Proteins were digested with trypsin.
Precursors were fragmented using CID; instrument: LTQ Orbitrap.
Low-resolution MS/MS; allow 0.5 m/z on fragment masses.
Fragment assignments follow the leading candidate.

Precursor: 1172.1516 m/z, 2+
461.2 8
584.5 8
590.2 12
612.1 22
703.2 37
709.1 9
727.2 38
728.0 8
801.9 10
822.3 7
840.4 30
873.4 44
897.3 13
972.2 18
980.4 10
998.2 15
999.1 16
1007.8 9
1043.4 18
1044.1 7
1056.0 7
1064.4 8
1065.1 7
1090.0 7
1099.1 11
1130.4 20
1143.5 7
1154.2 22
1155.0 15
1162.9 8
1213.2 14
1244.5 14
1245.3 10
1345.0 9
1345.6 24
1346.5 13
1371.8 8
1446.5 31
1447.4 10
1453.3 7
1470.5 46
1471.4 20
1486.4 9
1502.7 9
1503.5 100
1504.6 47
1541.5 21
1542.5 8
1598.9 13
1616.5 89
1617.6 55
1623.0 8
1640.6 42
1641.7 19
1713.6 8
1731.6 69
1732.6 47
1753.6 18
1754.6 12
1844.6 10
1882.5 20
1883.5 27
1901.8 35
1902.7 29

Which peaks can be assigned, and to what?
y5 461.2; y6 +E 590.2; y7 +L 703.2; y9 +AV 873.4; y10 +V 972.2; y11 +A 1043.4; y12 +S 1130.4; y13 +N 1244.5; y14 +T 1345.6; y15 +T 1446.5; y16 +G 1503.5; y17 +L 1616.5; y18 +D 1731.6; y19 +I 1844.6; y20 +G 1901.8; y21^2 +I 1007.8; y22^2 +I 1064.4; b6 612.1; b7 +D 727.2; b8 +L 840.4; b9 +G 897.3; b10 +T 998.2; b14 1371.8; b15 +V 1470.5; b16 +A 1541.5; b17 +V 1640.6; b18 +L 1753.6; y18-18 1713.6; b7-18 709.1; b8-18 822.3; b10-18 980.4; b23-18^2 1090.0; b21^2 or y21-18^2 999.1; p-18^2 1162.9; b7 13C 728.0; y13 13C 1245.3; y14 13C 1346.5; y15 13C 1447.4; b15 13C 1471.4; y16 13C 1504.6; b16 13C 1542.5; y17 13C 1617.6; b17 13C 1641.7; y18 13C 1732.6; b18 13C 1754.6; y20 13C 1902.7

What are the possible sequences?
SKIIGIDLGTTNSAVAVLEGGEAK (99%)

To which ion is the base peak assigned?
The ion y16 gives the peak at m/z 1503.5; it corresponds to the last 16 residues (GTTNSAVAVLEGGEAK), charge 1+.

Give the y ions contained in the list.
y5, y6, y7, y9, y10, y11, y12, y13, y14, y15, y16, y17, y18, y19, y20, y21 and y22.